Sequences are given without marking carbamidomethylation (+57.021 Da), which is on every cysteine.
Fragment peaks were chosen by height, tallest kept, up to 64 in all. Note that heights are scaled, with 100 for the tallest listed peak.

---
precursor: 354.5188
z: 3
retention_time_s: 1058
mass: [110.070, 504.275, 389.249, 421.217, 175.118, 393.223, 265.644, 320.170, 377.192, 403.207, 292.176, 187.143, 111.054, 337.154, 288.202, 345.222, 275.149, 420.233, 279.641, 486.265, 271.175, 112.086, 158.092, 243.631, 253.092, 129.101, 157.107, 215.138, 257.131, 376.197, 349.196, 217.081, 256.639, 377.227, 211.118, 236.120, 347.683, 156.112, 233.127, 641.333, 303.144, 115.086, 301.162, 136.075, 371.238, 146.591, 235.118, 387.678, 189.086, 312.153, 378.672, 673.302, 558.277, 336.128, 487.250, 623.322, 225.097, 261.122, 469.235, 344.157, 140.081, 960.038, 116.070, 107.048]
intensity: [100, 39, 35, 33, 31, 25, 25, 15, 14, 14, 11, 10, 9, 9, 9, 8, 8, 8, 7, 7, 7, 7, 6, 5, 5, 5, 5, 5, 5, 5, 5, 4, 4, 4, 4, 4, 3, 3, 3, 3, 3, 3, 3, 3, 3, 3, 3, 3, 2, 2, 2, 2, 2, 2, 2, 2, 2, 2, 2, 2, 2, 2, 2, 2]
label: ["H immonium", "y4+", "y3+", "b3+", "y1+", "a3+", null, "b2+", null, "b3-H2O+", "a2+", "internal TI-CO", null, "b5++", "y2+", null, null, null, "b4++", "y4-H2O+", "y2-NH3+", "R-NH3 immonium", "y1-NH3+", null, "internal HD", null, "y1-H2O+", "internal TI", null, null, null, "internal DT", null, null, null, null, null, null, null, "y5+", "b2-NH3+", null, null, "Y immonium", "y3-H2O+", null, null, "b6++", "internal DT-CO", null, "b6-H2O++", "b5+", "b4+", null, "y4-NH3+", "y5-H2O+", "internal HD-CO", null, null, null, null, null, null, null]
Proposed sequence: RYTHDTIR [almost certain, 99%]
Chemical formula: C45H72N16O14
Theoretical neutral mass: 1060.5414 Da
Mass error: -6.4 ppm
Taxon: Flavobacterium johnsoniae
Neutral mass: 1060.535 Da

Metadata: The sample material stems from Flavobacterium johnsoniae UW101. Conditions of this sample: strain: UW101; material: soluble fraction; extract: SDS-PAGE gel bands, trypsin digest. enzyme=trypsin. Instrument | Orbitrap Fusion Lumos.